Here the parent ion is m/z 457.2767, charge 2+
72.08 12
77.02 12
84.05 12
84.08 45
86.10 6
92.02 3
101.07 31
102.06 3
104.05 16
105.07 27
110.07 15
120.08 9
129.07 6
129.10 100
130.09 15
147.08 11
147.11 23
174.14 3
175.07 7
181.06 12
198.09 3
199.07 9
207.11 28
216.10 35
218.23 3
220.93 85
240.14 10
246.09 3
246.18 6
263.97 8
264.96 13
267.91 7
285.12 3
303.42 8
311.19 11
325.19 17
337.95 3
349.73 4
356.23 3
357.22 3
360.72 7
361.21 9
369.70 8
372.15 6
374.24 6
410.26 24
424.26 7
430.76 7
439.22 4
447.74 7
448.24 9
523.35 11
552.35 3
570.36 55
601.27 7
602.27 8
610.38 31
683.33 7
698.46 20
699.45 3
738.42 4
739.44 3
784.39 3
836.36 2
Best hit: SQKPVQVK
Assignment confidence: high, 99%
PTMs: none | Chemical formula: C40H72N12O12 | Matched intensity: 46% | From protein: Large ribosomal subunit protein eL28 (Dvir\GJ15527, B4MFW1) | Measured neutral mass: 912.539 Da
Fragment matches:
- 72.08: imm V
- 84.05: imm Q-NH3
- 84.08: imm K-NH3
- 101.07: imm Q
- 129.10: y1-H2O
- 130.09: y1-NH3
- 147.11: y1
- 198.09: b2-H2O
- 199.07: b2-NH3
- 216.10: b2
- 246.18: y2
- 325.19: internal PVQ
- 349.73: y6++
- 356.23: y3-H2O
- 357.22: y3-NH3
- 374.24: y3
- 424.26: internal PVQV
- 570.36: y5
- 698.46: y6

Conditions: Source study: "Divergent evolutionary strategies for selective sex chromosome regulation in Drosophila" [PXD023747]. Sample species: Drosophila virilis. Digest: trypsin. Recorded with HCD fragmentation (instrument: Q Exactive HF).